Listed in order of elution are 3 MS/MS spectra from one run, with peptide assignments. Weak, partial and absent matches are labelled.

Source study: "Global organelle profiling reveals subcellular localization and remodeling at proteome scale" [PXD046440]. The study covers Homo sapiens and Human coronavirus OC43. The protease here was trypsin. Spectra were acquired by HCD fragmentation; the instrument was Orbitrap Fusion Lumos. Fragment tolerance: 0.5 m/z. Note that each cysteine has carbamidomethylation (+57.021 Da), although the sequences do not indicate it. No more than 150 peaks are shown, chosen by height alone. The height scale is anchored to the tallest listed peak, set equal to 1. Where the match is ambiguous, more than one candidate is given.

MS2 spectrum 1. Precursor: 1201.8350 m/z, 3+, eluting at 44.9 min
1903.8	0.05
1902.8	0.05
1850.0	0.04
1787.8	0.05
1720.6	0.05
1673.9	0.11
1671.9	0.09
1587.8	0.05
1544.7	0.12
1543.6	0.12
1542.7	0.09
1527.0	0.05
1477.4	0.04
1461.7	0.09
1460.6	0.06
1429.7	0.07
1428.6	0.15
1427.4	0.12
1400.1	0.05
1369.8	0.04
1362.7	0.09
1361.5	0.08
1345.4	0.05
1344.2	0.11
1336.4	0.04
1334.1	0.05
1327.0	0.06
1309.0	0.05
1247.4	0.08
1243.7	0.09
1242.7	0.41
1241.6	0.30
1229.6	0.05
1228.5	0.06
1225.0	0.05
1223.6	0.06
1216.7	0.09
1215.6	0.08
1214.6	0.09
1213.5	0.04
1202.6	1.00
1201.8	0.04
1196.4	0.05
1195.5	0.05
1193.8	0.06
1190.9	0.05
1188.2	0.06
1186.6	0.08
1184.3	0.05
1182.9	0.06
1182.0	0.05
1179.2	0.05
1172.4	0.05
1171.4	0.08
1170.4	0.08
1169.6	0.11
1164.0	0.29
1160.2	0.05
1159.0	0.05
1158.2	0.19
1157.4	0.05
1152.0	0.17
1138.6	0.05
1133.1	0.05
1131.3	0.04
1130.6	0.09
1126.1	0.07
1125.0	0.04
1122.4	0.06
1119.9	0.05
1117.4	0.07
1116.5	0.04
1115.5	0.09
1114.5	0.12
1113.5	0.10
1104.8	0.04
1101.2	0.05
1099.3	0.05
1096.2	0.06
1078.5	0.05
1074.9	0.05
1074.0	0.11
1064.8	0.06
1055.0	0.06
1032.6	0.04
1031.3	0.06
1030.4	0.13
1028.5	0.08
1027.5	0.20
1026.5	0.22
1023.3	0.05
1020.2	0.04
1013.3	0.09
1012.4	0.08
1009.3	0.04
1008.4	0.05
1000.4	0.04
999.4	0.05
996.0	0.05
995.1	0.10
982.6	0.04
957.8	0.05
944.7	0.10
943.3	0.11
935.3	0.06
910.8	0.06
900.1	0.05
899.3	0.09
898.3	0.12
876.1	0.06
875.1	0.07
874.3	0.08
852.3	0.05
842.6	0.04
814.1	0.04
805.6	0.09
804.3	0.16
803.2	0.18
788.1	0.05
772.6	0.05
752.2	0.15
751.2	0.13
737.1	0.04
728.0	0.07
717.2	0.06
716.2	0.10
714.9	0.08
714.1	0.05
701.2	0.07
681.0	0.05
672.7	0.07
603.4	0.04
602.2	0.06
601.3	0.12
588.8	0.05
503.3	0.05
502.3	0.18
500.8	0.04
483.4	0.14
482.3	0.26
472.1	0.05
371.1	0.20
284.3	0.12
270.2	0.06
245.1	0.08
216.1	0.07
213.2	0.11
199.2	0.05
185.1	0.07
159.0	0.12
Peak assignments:
159.0 W immonium
185.1 a2
213.2 b2
284.3 y2
371.1 y3
482.3 b4
502.3 y4
503.3 y4 iso1
601.3 y5
602.2 y5 iso1
716.2 y6
751.2 b7
803.2 y7
874.3 y8
898.3 b8
943.3 y9-H3PO4
1026.5 b9
1030.4 y10-H3PO4
1113.5 b10
1117.4 y11-H3PO4
1130.6 b19^2+
1182.0 y20^2+
1223.6 b11-H2O
1241.6 b11
1344.2 y12 or y23-H2O^2+
1361.5 y13-H3PO4
1362.7 y13-H3PO4 iso1
1427.4 y24^2+ or b12
1542.7 b13
Candidate: VLLRPGDFQSQWDEDDNEDESSS(+79.97)ASDVMSHK 0.80; else VLLRPGDFQSQWDEDDNEDESS(+79.97)SASDVMSHK 0.10; else VLLRPGDFQSQWDEDDNEDES(+79.97)SSASDVMSHK 0.05
These differ only in where the modification sits.
Species: Homo sapiens

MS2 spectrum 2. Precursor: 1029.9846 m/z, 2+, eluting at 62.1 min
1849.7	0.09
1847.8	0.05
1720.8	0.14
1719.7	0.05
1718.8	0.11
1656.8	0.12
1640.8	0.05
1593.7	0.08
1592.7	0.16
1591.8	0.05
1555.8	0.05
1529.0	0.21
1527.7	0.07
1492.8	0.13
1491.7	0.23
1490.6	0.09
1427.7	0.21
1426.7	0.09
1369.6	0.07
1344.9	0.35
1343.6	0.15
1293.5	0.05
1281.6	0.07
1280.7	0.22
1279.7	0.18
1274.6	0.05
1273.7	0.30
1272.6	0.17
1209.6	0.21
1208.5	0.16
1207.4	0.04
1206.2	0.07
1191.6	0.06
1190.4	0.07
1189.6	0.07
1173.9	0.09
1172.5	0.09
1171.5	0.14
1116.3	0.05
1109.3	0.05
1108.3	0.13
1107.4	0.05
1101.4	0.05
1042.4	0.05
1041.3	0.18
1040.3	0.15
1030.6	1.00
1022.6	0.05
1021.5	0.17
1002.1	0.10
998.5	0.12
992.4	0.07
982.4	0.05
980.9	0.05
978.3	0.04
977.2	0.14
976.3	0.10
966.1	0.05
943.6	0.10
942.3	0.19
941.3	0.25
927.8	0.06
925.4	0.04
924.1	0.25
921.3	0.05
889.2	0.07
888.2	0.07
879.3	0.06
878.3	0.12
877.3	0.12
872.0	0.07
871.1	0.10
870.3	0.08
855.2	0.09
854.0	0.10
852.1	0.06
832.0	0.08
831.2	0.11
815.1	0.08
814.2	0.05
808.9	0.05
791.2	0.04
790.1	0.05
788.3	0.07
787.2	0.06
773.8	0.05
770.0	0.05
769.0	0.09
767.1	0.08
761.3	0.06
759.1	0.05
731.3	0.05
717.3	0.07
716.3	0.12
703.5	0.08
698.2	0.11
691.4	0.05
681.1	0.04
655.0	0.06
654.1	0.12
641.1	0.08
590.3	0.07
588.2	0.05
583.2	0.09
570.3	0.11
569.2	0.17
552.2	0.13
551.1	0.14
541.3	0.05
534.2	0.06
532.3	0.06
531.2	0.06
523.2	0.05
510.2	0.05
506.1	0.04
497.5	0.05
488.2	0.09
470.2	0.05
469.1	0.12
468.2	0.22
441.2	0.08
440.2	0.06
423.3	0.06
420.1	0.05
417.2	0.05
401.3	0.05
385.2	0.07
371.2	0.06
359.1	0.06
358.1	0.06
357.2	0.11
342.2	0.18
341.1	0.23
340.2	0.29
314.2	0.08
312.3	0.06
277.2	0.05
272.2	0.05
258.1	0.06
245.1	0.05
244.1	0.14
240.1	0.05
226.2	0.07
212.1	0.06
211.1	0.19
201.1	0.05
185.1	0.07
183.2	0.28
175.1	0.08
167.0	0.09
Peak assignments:
175.1 y1
183.2 a2
211.1 b2
312.3 a3
340.2 b3
440.2 a4
468.2 b4
510.2 y4
541.3 a5
569.2 b5
654.1 y6
655.0 y6 iso1
698.2 b6-H2O
716.3 b6
717.3 b6 iso1
787.2 b7
941.3 y9
942.3 y9 iso1
1040.3 y10
1171.5 y11
1172.5 y11 iso1
1272.6 y12
1343.6 y13
1490.6 y14
1591.8 y15
Candidate: PLEQTFATMVSSLGSGM(+15.99)MR 0.60; else PLEQTFATMVSSLGSGMM(+15.99)R 0.40
These differ only in where the modification sits.
Species: Homo sapiens

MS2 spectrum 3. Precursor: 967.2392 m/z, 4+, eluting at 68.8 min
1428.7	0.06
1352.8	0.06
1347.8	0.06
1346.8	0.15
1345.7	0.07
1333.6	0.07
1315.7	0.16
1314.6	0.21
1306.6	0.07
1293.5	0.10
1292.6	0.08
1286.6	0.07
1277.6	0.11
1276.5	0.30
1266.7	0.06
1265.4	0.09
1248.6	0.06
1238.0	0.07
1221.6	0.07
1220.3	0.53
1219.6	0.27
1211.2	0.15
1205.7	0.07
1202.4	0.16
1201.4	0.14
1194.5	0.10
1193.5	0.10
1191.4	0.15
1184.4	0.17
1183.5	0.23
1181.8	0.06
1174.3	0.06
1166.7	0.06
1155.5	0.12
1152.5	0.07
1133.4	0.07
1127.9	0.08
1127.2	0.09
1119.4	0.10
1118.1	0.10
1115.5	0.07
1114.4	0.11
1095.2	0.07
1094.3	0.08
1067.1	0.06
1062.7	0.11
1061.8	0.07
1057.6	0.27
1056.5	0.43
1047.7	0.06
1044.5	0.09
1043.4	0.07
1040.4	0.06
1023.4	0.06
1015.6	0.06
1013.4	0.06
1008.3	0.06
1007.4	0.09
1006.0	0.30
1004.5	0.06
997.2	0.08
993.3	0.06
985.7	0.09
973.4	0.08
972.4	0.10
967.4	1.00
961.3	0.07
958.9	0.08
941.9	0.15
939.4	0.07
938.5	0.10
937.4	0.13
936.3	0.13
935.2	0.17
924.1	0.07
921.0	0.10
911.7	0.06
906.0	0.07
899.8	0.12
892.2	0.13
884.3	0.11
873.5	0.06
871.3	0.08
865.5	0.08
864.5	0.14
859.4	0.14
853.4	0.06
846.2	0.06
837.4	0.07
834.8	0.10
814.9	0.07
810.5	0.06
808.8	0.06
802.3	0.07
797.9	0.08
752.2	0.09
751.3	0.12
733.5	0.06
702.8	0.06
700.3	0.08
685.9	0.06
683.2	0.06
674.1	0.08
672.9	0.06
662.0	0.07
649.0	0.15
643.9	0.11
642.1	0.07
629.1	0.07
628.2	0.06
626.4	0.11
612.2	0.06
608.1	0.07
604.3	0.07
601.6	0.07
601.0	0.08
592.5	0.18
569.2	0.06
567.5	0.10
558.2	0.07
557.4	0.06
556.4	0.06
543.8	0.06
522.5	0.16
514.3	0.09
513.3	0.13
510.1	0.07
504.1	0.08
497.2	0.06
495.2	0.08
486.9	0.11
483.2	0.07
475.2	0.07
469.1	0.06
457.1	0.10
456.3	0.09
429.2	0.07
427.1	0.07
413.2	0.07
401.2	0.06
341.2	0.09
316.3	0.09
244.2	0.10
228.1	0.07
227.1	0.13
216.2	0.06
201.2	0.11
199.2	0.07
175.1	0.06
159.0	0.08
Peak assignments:
159.0 W immonium
175.1 y1
341.2 b3
456.3 b4
486.9 b8^2+
972.4 b8
1006.0 y17^2+
1043.4 b9
1056.5 y9
1057.6 y9 iso1
1114.4 b10
1115.5 b10 iso1
1155.5 y10
1183.5 b11-H2O
1184.4 b11-H2O iso1
1201.4 b11
1219.6 y21^2+
1276.5 y22^2+
1292.6 y11
1314.6 b12
1315.7 b12 iso1
Candidate: ARLDWNTDAASLIGEELQVDFLDHVPLTTHNFAR via the M+1 peak 0.95
Mods: none | Theoretical neutral mass: 3863.9231 Da | Intensity explained: 22% | Species: Homo sapiens